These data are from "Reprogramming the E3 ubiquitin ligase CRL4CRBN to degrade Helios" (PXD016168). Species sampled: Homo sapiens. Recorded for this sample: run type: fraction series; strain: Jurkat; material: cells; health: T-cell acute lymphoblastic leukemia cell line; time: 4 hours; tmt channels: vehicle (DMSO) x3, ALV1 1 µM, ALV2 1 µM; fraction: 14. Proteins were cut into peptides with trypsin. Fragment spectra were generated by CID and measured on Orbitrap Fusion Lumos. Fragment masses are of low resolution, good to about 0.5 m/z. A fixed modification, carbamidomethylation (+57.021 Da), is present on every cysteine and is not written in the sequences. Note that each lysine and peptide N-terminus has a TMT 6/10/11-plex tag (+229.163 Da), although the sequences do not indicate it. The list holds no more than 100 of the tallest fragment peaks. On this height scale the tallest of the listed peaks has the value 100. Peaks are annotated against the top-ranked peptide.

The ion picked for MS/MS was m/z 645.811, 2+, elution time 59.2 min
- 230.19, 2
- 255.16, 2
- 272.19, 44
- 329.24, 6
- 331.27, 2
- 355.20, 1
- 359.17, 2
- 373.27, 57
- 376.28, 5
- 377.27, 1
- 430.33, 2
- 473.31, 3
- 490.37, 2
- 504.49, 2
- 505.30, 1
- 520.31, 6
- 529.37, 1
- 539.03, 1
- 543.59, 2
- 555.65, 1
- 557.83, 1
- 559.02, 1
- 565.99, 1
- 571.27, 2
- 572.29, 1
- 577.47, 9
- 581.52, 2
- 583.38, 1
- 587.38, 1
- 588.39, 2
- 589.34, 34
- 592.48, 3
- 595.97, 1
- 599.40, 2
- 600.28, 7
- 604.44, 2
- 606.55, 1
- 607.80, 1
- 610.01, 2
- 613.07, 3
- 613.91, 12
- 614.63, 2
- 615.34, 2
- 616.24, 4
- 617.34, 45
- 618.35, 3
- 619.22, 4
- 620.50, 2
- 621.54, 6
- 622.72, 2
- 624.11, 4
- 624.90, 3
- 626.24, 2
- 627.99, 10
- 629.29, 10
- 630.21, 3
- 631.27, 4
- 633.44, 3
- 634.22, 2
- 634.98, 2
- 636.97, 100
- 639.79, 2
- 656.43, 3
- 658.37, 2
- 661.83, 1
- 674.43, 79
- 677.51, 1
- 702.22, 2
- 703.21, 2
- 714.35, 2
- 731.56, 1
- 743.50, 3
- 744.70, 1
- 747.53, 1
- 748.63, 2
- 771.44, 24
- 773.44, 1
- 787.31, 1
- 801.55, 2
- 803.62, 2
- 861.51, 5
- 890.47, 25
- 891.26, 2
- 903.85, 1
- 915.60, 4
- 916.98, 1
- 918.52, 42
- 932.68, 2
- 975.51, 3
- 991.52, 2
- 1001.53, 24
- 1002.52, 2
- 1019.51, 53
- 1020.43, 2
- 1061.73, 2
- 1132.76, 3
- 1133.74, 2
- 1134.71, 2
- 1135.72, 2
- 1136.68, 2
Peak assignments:
272.19 → y2
373.27 → y3
520.31 → y4
617.34 → y5
674.43 → b4
771.44 → b5
918.52 → b6
1019.51 → b7
599.40 → y5-18
600.28 → y5-17
656.43 → b4-18
1001.53 → b7-18
890.47 → a6
636.97 → prec-18^2
618.35 → y5+i
1020.43 → b7+i
Proposed peptide: EQ(deam)GEPM(ox)TPR [70%]; else another sequence or form [30%]